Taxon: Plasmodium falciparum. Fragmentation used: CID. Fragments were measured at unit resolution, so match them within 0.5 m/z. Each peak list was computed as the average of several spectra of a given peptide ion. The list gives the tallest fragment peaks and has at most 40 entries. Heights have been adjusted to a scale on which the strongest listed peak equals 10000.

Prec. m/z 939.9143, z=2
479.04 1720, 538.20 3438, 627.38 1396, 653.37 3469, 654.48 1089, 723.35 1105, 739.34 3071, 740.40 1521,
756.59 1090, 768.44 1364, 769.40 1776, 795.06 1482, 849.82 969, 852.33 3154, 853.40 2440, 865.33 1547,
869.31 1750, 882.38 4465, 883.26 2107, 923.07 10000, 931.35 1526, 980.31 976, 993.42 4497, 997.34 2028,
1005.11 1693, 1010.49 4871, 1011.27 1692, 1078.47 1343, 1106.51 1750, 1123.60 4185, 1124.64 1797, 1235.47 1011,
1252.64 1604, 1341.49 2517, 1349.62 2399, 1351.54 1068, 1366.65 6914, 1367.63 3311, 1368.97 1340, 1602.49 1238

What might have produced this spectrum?
1) GNNNINEIQNDDNYNK: 99%

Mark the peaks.
1366.65 (y11); 1010.49 (y8); 993.42 (y8-NH3); 882.38 (y7); 1123.60 (y9); 653.37 (y5); 538.20 (y4); 1367.63 (y11 13C); 852.33 (b8-NH3); 739.34 (b7-NH3); 1341.49 (b12); 1349.62 (y11-NH3); 883.26 (y7 13C); 997.34 (b9); 1124.64 (y9 13C); 869.31 (b8); 1106.51 (y9-NH3); 1252.64 (y10); 865.33 (y7-NH3); 740.40 (b7-NH3 13C); 627.38 (b6); 768.44 (y6); 756.59 (b7); 654.48 (y5 13C); 1235.47 (y10-NH3)

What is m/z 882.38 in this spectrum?
The ion y7 accounts for m/z 882.38: the last 7 residues (NDDNYNK), charge 1+.

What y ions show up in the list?
y4, y5, y6, y7, y8, y9, y10 and y11.